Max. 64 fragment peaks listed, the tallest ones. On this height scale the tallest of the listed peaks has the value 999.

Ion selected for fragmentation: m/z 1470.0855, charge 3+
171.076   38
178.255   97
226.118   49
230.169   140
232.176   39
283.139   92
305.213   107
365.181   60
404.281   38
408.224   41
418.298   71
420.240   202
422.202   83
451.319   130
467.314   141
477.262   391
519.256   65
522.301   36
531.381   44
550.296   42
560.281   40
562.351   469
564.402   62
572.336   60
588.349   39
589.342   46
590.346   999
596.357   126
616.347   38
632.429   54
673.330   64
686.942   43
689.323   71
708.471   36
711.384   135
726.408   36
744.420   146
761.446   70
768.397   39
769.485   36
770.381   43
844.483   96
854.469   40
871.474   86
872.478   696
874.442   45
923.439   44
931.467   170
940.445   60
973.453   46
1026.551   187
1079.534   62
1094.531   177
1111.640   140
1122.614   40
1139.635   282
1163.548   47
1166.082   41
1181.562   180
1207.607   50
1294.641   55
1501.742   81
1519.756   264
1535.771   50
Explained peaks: -
ID: not identified
Neutral mass: 4407.235 Da

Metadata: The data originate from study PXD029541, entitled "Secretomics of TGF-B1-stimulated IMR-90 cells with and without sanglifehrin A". Species sampled: Homo sapiens. Conditions of this sample: strain: IMR-90; material: lung fibroblast culture supernatant (secretome); method: TMT multiplexed, Orbitrap Fusion Lumos; extract: tryptic peptides. Peptides were generated by digestion with trypsin.